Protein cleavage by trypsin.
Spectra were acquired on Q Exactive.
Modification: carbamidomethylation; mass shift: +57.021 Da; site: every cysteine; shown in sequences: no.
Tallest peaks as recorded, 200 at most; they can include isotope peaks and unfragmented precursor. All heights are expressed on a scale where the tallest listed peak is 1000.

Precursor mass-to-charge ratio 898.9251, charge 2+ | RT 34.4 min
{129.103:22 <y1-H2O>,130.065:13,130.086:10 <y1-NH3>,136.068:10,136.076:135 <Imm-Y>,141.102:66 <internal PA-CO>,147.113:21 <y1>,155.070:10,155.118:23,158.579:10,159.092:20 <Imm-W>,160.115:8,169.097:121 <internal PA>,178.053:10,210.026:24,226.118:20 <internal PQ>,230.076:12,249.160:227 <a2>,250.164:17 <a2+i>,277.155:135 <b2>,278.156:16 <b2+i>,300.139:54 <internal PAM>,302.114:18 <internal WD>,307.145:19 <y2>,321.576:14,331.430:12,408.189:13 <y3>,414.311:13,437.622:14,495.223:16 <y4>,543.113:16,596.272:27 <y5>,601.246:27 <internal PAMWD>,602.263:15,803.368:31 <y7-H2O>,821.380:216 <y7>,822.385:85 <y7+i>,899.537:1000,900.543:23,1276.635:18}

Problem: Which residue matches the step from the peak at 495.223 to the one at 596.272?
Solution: A residue mass of 101.048, that of threonine (T), matches the observed gap of 101.049.

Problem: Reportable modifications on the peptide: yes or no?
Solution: Modifications to report: none.

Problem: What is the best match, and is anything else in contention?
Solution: YLVPAMWDPQTSTCK
Chance of being right: 0.99
Other candidates: none

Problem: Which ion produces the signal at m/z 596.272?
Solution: Ion y5 is the peak at m/z 596.272: the last 5 residues (TSTCK), charge 1+.

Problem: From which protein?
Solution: Protein EXORDIUM-like 2 (LOC100776258, I1KR17), residues 287 to 301; the same sequence is also encoded elsewhere (other genes: 1).

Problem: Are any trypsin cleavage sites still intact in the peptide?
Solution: There are none.

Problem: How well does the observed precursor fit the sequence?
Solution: Computed m/z 898.9209, giving +4.6 ppm error.